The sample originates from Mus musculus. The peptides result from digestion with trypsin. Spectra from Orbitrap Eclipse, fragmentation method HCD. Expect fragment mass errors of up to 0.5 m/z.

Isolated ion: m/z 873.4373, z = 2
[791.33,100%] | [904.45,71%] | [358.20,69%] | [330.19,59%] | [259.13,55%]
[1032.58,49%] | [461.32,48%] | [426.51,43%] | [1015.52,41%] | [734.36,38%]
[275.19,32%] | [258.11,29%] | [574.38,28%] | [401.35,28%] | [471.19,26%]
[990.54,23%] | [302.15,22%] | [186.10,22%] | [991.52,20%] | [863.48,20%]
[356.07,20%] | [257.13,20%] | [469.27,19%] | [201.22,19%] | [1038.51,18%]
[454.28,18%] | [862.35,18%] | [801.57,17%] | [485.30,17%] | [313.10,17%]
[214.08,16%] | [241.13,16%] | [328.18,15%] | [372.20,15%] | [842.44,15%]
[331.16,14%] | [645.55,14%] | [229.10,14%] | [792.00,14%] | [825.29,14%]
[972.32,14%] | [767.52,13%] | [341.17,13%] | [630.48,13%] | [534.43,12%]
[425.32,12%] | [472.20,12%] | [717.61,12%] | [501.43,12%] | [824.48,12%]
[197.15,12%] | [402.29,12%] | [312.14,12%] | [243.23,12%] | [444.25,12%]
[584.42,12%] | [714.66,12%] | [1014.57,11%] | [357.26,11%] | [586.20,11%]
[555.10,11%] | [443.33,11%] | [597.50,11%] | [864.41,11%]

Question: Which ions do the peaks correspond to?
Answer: 241.13 b3-H2O; 259.13 b3; 275.19 y2; 330.19 a4; 341.17 b4-NH3; 358.20 b4; 443.33 a5 or y3-H2O; 444.25 y3-NH3; 454.28 b5-NH3; 461.32 y3; 471.19 b5; 574.38 y4; 586.20 b6; 734.36 y5; 791.33 y6; 801.57 y13^2+; 824.48 b8-H2O; 842.44 b8; 904.45 y7; 1015.52 y8-NH3; 1032.58 y8

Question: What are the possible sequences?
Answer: GSNVLDQQLGC[+57.0215]LWQK [confident]